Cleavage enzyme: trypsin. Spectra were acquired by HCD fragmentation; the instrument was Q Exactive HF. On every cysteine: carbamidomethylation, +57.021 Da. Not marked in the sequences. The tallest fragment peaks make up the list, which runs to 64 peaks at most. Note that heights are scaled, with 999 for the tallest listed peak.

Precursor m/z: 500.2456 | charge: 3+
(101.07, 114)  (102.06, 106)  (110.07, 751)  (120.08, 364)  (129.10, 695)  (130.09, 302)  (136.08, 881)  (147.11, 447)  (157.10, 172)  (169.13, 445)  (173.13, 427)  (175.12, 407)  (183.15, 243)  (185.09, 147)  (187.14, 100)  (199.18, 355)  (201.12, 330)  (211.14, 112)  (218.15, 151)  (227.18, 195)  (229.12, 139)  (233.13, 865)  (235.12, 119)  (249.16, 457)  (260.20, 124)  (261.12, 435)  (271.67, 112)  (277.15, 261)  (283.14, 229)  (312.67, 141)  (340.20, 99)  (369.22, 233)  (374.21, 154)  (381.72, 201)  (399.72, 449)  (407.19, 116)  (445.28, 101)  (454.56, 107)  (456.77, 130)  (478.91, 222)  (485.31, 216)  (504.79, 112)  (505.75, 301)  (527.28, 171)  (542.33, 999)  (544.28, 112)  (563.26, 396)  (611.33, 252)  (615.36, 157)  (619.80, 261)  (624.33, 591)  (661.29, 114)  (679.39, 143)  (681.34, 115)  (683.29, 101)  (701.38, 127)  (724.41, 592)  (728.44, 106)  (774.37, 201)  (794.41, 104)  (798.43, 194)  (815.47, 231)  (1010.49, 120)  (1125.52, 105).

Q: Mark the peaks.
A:
101.07 immonium Q
102.06 immonium E
110.07 immonium H
129.10 y1-H2O
130.09 y1-NH3
147.11 y1
233.13 a2
260.20 y2
261.12 b2
271.67 y5²⁺
283.14 internal PGQ
340.20 y6²⁺
374.21 b3
445.28 y4
478.91 prec-CH4SO³⁺
505.75 y9²⁺
542.33 y5
563.26 y10²⁺
619.80 y11²⁺
679.39 y6
794.41 y7
1010.49 y9
1125.52 y10

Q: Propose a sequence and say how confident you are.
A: M[Oxidation]LLDSEDHPGQLK 99%

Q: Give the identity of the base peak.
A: The ion observed at m/z 542.33 is y5. It represents the last 5 residues (PGQLK), charge 1+.

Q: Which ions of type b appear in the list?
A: b2 and b3.